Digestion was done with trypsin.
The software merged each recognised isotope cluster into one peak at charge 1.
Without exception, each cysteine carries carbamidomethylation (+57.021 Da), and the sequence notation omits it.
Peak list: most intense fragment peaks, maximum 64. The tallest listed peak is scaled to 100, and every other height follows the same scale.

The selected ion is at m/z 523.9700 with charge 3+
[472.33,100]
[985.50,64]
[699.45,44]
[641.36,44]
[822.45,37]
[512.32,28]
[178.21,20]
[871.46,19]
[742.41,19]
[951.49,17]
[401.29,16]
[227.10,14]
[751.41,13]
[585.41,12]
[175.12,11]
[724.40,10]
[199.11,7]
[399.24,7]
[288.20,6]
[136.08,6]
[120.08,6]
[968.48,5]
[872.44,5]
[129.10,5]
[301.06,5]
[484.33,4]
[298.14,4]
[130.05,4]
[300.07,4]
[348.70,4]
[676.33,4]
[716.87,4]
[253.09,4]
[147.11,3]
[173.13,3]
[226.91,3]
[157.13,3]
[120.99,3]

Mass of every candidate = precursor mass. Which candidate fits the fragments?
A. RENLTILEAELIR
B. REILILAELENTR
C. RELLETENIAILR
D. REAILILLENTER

Chosen: C (RELLETENIAILR). Matched b and y ions: 3 for A, 3 for B, 12 for C and 1 for D.

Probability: 99%
Peak annotations: {"175.12": "y1+", "288.20": "y2+", "399.24": "b3+", "401.29": "y3+", "472.33": "y4+", "512.32": "b4+", "585.41": "y5+", "641.36": "b5+", "699.45": "y6+", "724.40": "b6-H2O+", "742.41": "b6+", "871.46": "b7+", "985.50": "b8+"}